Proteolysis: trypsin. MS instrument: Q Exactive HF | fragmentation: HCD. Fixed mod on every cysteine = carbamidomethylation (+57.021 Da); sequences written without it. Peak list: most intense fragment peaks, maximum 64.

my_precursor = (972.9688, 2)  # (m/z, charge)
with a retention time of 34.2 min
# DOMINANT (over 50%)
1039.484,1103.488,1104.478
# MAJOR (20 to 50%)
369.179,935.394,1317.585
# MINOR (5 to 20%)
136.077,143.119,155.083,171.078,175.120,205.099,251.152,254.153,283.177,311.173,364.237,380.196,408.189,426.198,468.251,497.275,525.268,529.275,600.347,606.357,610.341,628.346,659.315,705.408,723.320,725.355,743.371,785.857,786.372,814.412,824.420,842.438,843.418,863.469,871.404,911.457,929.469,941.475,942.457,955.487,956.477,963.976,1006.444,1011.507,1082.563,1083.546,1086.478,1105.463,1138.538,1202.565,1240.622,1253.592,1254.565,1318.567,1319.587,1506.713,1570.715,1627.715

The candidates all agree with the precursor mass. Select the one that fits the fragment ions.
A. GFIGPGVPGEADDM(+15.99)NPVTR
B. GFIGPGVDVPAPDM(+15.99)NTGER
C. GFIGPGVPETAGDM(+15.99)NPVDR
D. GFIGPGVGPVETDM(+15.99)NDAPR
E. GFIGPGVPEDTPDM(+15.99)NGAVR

It is B, GFIGPGVDVPAPDM(+15.99)NTGER.

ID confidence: very strong
Matched peaks: 175.120 (y1) | 205.099 (b2) | 254.153 (int(PGV)) | 311.173 (int(GPGV)) | 369.179 (int(PGVD)) | 468.251 (int(PGVDV)) | 529.275 (b6) | 610.341 (b7-H2O) | 628.346 (b7) | 659.315 (y6-CH4SO) | 723.320 (y6) | 725.355 (b8-H2O) | 743.371 (b8) | 785.857 (y15^2) | 824.420 (b9-H2O) | 842.438 (b9) | 935.394 (y8) | 963.976 (precursor-H2O^2) | 1006.444 (y9) | 1039.484 (y10-CH4SO) | 1086.478 (y10-NH3) | 1103.488 (y10) | 1202.565 (y11) | 1317.585 (y12) | 1570.715 (y15) | 1627.715 (y16)